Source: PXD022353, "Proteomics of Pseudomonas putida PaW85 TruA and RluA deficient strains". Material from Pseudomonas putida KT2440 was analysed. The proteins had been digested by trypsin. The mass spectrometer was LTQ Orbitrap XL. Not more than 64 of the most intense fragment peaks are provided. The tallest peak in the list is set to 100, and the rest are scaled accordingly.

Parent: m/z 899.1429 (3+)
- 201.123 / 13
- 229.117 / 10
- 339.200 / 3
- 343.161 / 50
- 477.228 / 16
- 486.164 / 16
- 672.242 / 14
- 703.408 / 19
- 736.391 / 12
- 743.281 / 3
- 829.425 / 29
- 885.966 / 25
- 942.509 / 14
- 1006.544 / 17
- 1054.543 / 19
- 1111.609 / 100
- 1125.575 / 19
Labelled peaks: 703.408 (y7+); 736.391 (y14++); 829.425 (y16++ +GE); 885.966 (y17++ +I); 942.509 (y18++ +I); 1006.544 (y19++ +Q); 1111.609 (y21++ +PI); 229.117 (b2+ +DL); 343.161 (b3+ +N); 201.123 (a2+); 339.200 (int PIQ)
Proposed peptides:
1) DLNMPIQIIGEPTVRAEDGLALSSR (fairly confident)
PTMs: none | Elemental formula: C115H195N33O39S | Theoretical neutral mass: 2694.4011 Da | Explained intensity: 77% | Bonds covered: 9 of 24 | From protein: Pantothenate synthetase (panC, Q88DW8) | Precursor neutral mass: 2694.407 Da